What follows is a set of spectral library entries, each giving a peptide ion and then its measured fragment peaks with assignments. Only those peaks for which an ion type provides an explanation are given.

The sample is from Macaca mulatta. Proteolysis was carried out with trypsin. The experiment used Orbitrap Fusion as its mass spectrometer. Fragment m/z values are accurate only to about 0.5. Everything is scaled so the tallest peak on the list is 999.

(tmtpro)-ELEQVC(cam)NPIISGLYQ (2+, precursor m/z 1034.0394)
<peaks>
- 567.21,470 <y5>
- 676.29,177 <b3>
- 680.30,212 <y6>
- 890.47,330 <y8>
- 891.41,224 <y8+i>
- 903.44,202 <b5>
- 1004.57,130 <y9>
- 1025.37,451 <p-H2O^2>
- 1063.64,192 <b6>
- 1064.66,152 <b6+i>
- 1177.49,556 <b7>
- 1178.56,202 <b7+i>
- 1387.68,347 <b9>
- 1388.82,273 <b9+i>
- 1500.78,999 <b10>
- 1501.75,539 <b10+i>
- 1587.81,221 <b11>
- 1757.82,312 <b13>
- 1758.79,234 <b13+i>
</peaks>
Confidence in the match: near certain